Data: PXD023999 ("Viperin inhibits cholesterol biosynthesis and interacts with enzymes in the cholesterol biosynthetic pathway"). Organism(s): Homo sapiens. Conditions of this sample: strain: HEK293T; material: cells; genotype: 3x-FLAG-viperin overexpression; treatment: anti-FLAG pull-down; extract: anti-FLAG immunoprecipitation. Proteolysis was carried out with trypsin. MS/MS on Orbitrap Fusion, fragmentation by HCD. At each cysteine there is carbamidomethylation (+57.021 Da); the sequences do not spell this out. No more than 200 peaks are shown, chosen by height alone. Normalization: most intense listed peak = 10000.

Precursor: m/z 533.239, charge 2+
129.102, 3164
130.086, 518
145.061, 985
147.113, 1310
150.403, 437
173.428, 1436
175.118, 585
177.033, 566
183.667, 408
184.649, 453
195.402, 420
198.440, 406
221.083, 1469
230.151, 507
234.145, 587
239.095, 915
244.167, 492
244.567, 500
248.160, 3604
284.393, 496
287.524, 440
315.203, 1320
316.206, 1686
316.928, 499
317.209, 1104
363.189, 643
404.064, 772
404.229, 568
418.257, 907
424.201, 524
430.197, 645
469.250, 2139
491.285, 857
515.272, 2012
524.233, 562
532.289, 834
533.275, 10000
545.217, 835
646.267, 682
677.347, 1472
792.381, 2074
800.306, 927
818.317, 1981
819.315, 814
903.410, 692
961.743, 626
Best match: SGEDGEKDTK
Certainty: 0.99
Other candidates: none
Elemental formula: C41H68N12O21
Theoretical neutral mass: 1064.4622 Da
Intensity explained: 38%
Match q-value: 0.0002
Measured neutral mass: 1064.463 Da
What each peak is:
129.10: y1-18
130.09: y1-17
145.06: b2
147.11: y1
230.15: y2-18
248.16: y2
363.19: y3
430.20: internal DGEK
491.29: y4
524.23: prec-18(2+)
677.35: y6
792.38: y7
800.31: b8-18
818.32: b8
819.32: b8 M+1
903.41: y8-18